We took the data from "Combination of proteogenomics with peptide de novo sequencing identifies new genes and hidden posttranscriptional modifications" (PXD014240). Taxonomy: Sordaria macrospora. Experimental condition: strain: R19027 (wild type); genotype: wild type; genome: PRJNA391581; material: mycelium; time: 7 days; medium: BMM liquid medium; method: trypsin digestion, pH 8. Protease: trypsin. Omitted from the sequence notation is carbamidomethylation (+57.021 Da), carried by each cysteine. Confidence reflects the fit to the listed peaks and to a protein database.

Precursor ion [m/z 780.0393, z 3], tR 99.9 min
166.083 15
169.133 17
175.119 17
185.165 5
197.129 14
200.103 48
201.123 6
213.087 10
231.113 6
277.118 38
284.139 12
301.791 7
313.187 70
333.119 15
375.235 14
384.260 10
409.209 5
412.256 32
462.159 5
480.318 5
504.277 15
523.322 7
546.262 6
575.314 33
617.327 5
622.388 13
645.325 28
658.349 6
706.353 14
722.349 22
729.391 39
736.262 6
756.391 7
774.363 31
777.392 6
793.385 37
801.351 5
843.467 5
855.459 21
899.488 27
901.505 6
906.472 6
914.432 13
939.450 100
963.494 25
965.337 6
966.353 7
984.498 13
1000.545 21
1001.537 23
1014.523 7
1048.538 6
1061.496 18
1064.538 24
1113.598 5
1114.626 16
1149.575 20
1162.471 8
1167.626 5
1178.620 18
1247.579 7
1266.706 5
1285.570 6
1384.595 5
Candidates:
1) NW(diox)EGFSPDPVLTGIAM(ox)AETVR: 90%
PTMs: dioxidation on W2 and oxidation on M16
Mass error: +0.6 ppm
Share of listed intensity explained: 33%
Bond coverage: 11 of 20
Organism: Sordaria macrospora
Marked peaks: {"y1": 175.119, "b2": 333.119, "y3": 375.235, "PDPV internal": 409.209, "b3": 462.159, "y4": 504.277, "y5": 575.314, "y6-CH4SO": 658.349, "y6": 722.349, "y7-CH4SO": 729.391, "b6-NH3": 736.262, "parent-NH3+++": 774.363, "y7": 793.385, "y9-CH4SO": 899.488, "y8": 906.472, "y9": 963.494, "y10-CH4SO": 1000.545, "y10": 1064.538}